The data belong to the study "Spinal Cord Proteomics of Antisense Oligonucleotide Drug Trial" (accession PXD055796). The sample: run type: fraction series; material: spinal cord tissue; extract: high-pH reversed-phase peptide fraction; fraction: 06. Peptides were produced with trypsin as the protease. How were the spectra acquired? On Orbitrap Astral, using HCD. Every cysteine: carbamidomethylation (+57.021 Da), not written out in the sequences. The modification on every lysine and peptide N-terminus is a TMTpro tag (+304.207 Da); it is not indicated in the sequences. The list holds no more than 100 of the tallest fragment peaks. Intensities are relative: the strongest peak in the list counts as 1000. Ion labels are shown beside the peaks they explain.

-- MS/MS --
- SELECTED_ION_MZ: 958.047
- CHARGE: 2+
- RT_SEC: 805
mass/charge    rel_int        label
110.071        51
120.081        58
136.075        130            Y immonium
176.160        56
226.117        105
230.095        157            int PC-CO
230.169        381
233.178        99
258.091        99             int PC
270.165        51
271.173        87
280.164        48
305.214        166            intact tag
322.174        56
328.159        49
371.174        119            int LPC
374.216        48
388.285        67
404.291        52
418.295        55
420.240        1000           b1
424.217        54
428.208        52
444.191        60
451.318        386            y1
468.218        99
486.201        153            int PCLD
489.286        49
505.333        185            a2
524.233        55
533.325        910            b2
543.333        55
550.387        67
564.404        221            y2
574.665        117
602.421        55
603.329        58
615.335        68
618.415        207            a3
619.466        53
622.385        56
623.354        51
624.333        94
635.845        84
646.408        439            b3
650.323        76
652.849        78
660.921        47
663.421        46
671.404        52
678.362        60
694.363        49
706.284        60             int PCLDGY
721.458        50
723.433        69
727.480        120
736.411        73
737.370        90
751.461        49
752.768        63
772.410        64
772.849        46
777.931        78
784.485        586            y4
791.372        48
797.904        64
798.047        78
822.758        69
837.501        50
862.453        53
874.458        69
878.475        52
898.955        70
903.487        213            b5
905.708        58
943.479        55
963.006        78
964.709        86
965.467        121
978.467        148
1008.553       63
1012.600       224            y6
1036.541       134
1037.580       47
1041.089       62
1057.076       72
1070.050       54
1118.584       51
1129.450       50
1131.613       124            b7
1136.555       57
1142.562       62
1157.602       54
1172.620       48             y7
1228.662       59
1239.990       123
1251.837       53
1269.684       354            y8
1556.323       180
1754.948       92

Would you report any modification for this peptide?
No reportable modification.

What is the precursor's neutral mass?
The calculation (m/z − 1.00728) × 2 returns 1914.079 Da.

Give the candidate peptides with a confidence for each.
DILPCLDGYLK (very high, 99%)